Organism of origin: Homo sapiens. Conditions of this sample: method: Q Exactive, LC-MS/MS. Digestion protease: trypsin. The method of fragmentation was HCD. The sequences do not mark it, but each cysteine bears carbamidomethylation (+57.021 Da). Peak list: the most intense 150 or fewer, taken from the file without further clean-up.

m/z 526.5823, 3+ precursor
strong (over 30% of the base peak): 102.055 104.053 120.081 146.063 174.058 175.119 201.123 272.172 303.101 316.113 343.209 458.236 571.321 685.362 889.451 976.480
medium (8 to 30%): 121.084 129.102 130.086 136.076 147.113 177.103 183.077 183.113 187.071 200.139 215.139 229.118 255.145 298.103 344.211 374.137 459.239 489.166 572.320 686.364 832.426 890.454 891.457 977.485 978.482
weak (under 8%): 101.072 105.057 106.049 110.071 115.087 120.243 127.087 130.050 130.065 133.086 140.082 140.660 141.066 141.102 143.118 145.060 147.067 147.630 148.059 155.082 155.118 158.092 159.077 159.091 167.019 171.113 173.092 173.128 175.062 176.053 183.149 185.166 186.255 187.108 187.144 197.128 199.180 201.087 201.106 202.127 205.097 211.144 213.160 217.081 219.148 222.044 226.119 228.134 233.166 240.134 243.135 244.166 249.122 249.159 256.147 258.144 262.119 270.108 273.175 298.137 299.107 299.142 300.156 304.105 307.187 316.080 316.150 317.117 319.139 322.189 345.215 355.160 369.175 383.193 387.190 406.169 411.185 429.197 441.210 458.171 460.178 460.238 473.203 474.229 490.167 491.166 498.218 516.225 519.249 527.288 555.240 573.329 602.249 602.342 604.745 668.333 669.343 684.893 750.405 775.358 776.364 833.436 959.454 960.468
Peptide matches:
#1 [Acetyl]-MEADLSGFNIDAPR (0.99)
Modified residues: acetylation on the N-terminus
Theoretical neutral mass: 1576.7192 Da
Matched intensity: 84%
Bonds covered: 13 of 13
Protein: Sideroflexin-2 (SFXN2, Q96NB2)
Location: 1-14
Taxon: Homo sapiens
Peak labels:
y1	175.119
y2	272.172
y3	343.209
y4	458.236
y5	571.321
y6	685.362
y7	832.426
y8	889.451
y9	976.480
b1	174.058
b2	303.101
b3	374.137
b4	489.166
b5	602.249
y1-NH3	158.092
y2-NH3	255.145
y4-NH3	441.210
y6-NH3	668.333
y9-NH3	959.454
a1	146.063
internal-SG	145.060
internal-AD-CO	159.077
internal-EA-CO	173.092
internal-LS-CO	173.128
internal-GF-CO	177.103
internal-EA-H2O	183.077
internal-LS-H2O	183.113
internal-AD	187.071
internal-NI-CO	200.139
internal-EA	201.087
internal-LS	201.123
internal-GF	205.097
internal-NI	228.134
internal-DL	229.118
internal-LSG-H2O	240.134
internal-LSG	258.144
internal-FN	262.119
internal-EAD-H2O	298.103
internal-DLS-H2O	298.137
internal-ADL	300.156
internal-EAD	316.113
internal-DLS	316.150
internal-GFN	319.139
internal-ADLS	387.190
internal-SGFN	406.169
internal-EADL	429.197
immonium E	102.055
immonium M	104.053
immonium F	120.081
immonium M M+1	105.057
immonium F M+1	121.084
a1 M+1	147.067
b1 M+1	175.062
internal-LS M+1	202.127
y2-NH3 M+1	256.147
y2 M+1	273.175
internal-EAD-H2O M+1	299.107
b2 M+1	304.105
internal-EAD M+1	317.117
y3 M+1	344.211
y3 M+2	345.215
y4 M+1	459.239
y4 M+2	460.238
b4 M+1	490.167
b4 M+2	491.166
y5 M+1	572.320
y6-NH3 M+1	669.343
y6 M+1	686.364
y7 M+1	833.436
y8 M+1	890.454
y8 M+2	891.457
y9 M+1	977.485
y9 M+2	978.482